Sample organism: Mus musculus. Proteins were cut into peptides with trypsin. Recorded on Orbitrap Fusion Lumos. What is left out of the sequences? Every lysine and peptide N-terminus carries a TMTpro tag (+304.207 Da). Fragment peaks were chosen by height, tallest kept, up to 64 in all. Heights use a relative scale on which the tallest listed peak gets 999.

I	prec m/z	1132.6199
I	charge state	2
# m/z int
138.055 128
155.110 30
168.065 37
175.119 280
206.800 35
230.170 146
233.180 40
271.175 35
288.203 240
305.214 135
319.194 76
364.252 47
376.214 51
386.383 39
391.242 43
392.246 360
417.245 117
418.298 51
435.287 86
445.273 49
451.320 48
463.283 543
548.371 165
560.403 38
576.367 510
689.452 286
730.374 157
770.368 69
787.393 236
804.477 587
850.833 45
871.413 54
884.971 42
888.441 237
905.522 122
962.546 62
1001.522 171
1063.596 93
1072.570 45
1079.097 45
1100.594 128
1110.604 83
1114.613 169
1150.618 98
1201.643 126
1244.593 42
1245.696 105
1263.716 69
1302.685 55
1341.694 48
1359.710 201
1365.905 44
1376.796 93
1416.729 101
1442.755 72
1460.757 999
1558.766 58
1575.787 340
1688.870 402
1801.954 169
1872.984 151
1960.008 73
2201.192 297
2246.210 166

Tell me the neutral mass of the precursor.
The expression (m/z − 1.00728) × 2 evaluates to 2263.225 Da.

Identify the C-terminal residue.
It is arginine (R).

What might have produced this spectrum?
SAILDTGTSLITGPSEEIR (99%)

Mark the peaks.
y1 = 175.119, y2 = 288.203, y3 = 417.245, y6 = 730.374, y7 = 787.393, y8 = 888.441, y9 = 1001.522, y10 = 1114.613, y11 = 1201.643, y12 = 1302.685, y13 = 1359.710, y14 = 1460.757, y15 = 1575.787, y16 = 1688.870, y17 = 1801.954, y18 = 1872.984, b1 = 392.246, b2 = 463.283, b3 = 576.367, b4 = 689.452, b5 = 804.477, b6 = 905.522, b7 = 962.546, b8 = 1063.596, b9 = 1150.618, b10 = 1263.716, b11 = 1376.796, y2-NH3 = 271.175, y7-NH3 = 770.368, y8-NH3 = 871.413, y13-H2O = 1341.694, y14-H2O = 1442.755, y15-NH3 = 1558.766, b2-H2O = 445.273, b10-H2O = 1245.696, a1 = 364.252, a2 = 435.287, a3 = 548.371, intact tag = 305.214

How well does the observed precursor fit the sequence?
Against the calculated m/z of 1132.6189, the error is +0.9 ppm.